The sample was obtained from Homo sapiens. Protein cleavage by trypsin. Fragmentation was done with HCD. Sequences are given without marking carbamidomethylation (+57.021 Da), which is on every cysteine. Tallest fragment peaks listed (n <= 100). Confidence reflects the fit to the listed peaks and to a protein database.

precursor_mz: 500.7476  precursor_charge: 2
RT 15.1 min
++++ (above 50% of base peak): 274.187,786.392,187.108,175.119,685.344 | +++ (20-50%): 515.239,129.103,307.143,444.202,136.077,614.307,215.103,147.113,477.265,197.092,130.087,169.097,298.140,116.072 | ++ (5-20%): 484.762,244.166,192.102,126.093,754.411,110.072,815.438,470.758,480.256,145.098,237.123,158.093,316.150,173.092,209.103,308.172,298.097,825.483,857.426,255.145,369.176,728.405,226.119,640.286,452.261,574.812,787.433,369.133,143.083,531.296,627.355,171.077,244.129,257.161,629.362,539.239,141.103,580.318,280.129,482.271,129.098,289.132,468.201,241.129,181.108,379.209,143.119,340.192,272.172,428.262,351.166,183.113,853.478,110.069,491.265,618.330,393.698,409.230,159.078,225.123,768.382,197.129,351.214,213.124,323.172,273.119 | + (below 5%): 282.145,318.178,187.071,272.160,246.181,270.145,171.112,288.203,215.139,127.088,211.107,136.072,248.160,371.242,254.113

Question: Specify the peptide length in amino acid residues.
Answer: 9 residues.

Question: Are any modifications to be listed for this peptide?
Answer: Yes (acetylation on the N-terminus).

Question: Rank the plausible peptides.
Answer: (+42.01)-TATAVAHCK - 99%

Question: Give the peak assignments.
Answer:
m/z 110.072: imm. H
m/z 116.072: a1
m/z 129.103: y1-H2O
m/z 130.087: y1-NH3
m/z 147.113: y1
m/z 187.108: a2
m/z 197.092: b2-H2O
m/z 215.103: b2
m/z 226.119: internal ATA-H2O
m/z 244.129: internal ATA
m/z 272.160: internal TAV
m/z 289.132: y2-H2O
m/z 298.140: b3-H2O
m/z 307.143: y2
m/z 308.172: internal VAH
m/z 316.150: b3
m/z 369.133: internal AHC
m/z 369.176: b4-H2O
m/z 379.209: internal AVAH
m/z 393.698: y7++
m/z 444.202: y3
m/z 468.201: internal VAHC
m/z 515.239: y4
m/z 614.307: y5
m/z 685.344: y6
m/z 768.382: y7-H2O
m/z 786.392: y7
m/z 857.426: y8

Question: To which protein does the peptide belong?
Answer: Small ribosomal subunit protein uS9 (RPS16, P62249), residues 18 to 26.

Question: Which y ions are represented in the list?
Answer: y1, y2, y3, y4, y5, y6, y7 and y8.

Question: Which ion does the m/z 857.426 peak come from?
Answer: What appears at m/z 857.426 is y8, namely the last 8 residues (ATAVAHCK), charge 1+.

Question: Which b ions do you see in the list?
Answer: b2 and b3.